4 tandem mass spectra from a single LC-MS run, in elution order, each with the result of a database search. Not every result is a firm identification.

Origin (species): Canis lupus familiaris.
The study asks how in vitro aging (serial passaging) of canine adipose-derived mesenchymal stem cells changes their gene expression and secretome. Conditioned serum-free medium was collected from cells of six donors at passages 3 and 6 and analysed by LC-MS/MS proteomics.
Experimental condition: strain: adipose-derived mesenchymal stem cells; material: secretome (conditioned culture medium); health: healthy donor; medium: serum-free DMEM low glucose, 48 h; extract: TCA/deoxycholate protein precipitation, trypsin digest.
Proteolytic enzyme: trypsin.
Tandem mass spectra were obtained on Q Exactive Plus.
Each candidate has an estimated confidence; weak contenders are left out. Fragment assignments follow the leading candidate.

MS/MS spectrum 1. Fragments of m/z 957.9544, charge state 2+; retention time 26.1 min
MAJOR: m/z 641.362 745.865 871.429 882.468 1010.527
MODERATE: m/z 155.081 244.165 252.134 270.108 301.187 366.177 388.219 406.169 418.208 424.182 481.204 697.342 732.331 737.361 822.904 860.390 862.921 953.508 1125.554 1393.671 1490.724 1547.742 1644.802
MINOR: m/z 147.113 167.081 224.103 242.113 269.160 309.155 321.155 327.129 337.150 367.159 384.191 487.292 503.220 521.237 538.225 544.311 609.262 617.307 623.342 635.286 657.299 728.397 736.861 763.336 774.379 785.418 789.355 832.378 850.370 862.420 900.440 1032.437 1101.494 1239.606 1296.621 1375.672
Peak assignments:
147.113: y1
244.165: y2
301.187: y3
388.219: y4
487.292: y5
544.311: y6
641.362: y7
728.397: y8
785.418: y9
882.468: y10
953.508: y11
1010.527: y12
1125.554: y13
1239.606: y14
1296.621: y15
1393.671: y16
697.342: y16^2+
1490.724: y17
745.865: y17^2+
1547.742: y18
774.379: y18^2+
1644.802: y19
822.904: y19^2+
871.429: y20^2+
270.108: b3
367.159: b4
424.182: b5
521.237: b6
789.355: b9
1032.437: b12
1375.672: y16-H2O
736.861: y17-H2O^2+
737.361: y17-NH3^2+
862.420: y20-H2O^2+
862.921: y20-NH3^2+
406.169: b5-H2O
503.220: b6-H2O
657.299: b8-H2O
242.113: a3
155.081: GP internal
252.134: GPP internal
309.155: GPPG internal
366.177: PPGN internal
481.204: PPGNN(deam) internal
538.225: PPGNN(deam)G internal
Interpretation: DGPPGPPGNN(deam)GAPGSPGVSGPK as its M+1 isotope - 90%
Explained intensity: 88% | Protein's organism: Canis lupus

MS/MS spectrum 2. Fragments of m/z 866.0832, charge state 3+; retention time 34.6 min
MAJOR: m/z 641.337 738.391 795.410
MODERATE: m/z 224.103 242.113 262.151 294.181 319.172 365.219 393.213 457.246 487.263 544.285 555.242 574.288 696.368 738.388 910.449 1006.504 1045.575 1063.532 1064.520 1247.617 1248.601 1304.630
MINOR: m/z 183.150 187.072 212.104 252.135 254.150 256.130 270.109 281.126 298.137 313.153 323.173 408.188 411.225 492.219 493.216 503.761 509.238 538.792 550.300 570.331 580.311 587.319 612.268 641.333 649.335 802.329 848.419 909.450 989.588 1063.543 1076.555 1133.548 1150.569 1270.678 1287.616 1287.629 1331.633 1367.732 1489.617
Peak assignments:
262.151: y2
319.172: y3
487.263: y5
544.285: y6
641.337: y7
738.388: y8
795.410: y9
909.450: y10
1006.504: y11
503.761: y11^2+
1063.532: y12
1150.569: y13
1247.617: y14
1304.630: y15
187.072: b2
555.242: b6
612.268: b7
1133.548: y13-NH3
1287.616: y15-NH3
1331.633: b16-H2O
212.104: PN internal
224.103: GPS-H2O internal
242.113: GPS internal
252.135: GPP internal
254.150: GPV internal
256.130: GPT internal
270.109: N(deam)GP internal
313.153: GPTG internal
323.173: PGPA internal
Interpretation: GEN(deam)GPVGPTGPIGSAGPSGPNGPPGPAGSR - 90%
Explained intensity: 54% | Protein's organism: Canis lupus

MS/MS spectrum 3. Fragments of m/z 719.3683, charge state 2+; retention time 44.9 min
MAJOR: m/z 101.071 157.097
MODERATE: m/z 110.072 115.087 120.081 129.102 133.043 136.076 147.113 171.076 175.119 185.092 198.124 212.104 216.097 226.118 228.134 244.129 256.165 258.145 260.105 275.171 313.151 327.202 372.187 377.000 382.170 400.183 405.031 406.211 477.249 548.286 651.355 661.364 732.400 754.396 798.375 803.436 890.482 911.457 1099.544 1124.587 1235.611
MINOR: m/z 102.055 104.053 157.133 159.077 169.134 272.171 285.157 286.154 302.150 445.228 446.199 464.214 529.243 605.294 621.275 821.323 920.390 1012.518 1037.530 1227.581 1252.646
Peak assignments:
147.113: y1
275.171: y2
406.211: y3
477.249: y4
548.286: y5
661.364: y6
732.400: y7
803.436: y8
890.482: y9
1037.530: y10
1124.587: y11
1252.646: y12
185.092: b2
313.151: b3
400.183: b4
129.102: y1-H2O
258.145: y2-NH3
1235.611: y12-NH3
382.170: b4-H2O
529.243: b5-H2O
157.097: a2
285.157: a3
372.187: a4
159.077: SA internal
198.124: PQ-CO internal
216.097: QS internal
226.118: PQ internal
256.165: AAI internal
260.105: MQ internal
327.202: AAIA internal
101.071: immonium Q
104.053: immonium M
120.081: immonium F
Interpretation: SPQSFSAAIAAMQK as its M+1 isotope - 99%
Explained intensity: 66%

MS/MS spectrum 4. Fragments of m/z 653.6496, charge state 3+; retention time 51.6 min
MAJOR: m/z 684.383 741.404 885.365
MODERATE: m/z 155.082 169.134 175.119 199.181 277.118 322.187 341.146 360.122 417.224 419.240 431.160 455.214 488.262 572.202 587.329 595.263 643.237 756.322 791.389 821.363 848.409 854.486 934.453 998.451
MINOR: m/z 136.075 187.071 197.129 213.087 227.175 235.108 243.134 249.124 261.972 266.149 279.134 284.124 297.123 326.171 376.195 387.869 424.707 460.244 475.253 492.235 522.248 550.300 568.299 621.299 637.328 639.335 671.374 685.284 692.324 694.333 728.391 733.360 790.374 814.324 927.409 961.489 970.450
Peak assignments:
175.119: y1
322.187: y2
595.263: y4
694.333: y5
791.389: y6
848.409: y7
424.707: y7^2+
961.489: y8
284.124: b3
431.160: b4
643.237: b6
756.322: b7
885.365: b8
998.451: b9
417.224: y3-H2O
692.324: b7-CH4SO
821.363: b8-CH4SO
934.453: b9-CH4SO
970.450: a9
326.171: PDL internal
360.122: PDM(ox) internal
455.214: PDLE internal
568.299: PDLEL internal
572.202: PDM(ox)PD internal
685.284: PDM(ox)PDL internal
Interpretation: APDM(ox)PDLELLGPVC(cam)P(ox)FR - 60%; APDM(ox)PDLELLGP(ox)VC(cam)PFR - 10%
Positional isomers that this scan does not fully resolve.